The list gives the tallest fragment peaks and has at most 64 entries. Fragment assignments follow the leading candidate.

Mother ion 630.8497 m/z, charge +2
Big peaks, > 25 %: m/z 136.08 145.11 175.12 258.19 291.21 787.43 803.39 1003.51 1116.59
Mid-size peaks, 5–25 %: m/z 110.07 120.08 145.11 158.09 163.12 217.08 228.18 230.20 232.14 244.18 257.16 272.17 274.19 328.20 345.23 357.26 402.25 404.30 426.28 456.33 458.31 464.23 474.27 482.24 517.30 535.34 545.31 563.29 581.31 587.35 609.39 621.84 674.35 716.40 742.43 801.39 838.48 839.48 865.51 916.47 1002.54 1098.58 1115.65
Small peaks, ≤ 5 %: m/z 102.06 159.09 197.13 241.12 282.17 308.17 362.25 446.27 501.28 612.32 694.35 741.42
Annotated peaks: 175.12 is y1 +R, 274.19 is y2 +V, 458.31 is y4 +LA, 587.35 is y5 +E, 716.40 is y6 +E, 787.43 is y7 +A, 1003.51 is y9 +SE, 258.19 is b1 +(itraq4)-L, 345.23 is b2 +S, 474.27 is b3 +E, 545.31 is b4 +A, 674.35 is b5 +E, 803.39 is b6 +E, 916.47 is b7 +L, 158.09 is y1-NH3, 257.16 is y2-NH3, 328.20 is y3-NH3, 230.20 is a1, 446.27 is a3, 621.84 is precursor-H2O++, 217.08 is int SE, 102.06 is imm E, 145.11 is intact tag
Sequence: (itraq4)-LSEAEELAVR - 0.99
Modifications: an iTRAQ 4-plex tag on the N-terminus; Molecular formula: C51[13C]3H93N14[15N]O19; Monoisotopic mass: 1259.6843 Da; Mass error: +0.4 ppm; Explained intensity: 51%; Protein's organism: Mus musculus; Residues whose order the peaks leave open: none

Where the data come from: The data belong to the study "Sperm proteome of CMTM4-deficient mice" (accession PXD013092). The sample comes from Mus musculus. Experimental condition: material: sperm; itraq mix: Cmtm4 knockout and wild type. Cleaved with trypsin. Tandem mass spectra were obtained on Q Exactive.